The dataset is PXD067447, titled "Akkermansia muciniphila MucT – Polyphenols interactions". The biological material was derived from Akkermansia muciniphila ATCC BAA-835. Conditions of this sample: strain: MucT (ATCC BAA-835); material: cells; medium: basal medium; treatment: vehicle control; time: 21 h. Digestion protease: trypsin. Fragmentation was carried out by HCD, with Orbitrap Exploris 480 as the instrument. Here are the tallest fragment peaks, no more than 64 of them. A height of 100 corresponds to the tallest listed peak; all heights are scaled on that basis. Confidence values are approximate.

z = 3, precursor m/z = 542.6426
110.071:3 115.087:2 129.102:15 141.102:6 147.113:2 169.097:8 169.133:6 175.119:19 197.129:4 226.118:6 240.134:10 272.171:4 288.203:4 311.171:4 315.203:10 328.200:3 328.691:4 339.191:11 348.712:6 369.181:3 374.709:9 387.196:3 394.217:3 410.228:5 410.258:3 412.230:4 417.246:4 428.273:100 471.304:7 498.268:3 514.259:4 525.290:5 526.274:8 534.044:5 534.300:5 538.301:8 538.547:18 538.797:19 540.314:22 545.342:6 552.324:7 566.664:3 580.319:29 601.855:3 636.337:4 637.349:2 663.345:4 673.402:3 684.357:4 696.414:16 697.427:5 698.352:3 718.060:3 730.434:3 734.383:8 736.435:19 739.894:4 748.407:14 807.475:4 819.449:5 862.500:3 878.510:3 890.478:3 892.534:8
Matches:
#1 RAPSPAPAAAPVPQPAK [near certain]
Modified residues: none
Formula: C73H120N22O20
Precursor error: +0.6 ppm
Share of listed intensity explained: 34%
Source protein: Uncharacterized protein (Amuc_1485, B2UL34)
Measured neutral mass: 1624.906 Da
Fragment matches: 147.113 y1; 315.203 y3; 540.314 y5; 736.435 y7; 807.475 y8; 878.510 y9; 412.230 b4; 580.319 b6; 339.191 b7^2; 748.407 b8; 374.709 b8^2; 819.449 b9; 410.228 b9^2; 890.478 b10; 129.102 y1-H2O; 394.217 b4-H2O; 552.324 a6; 240.134 int APA; 311.171 int APAA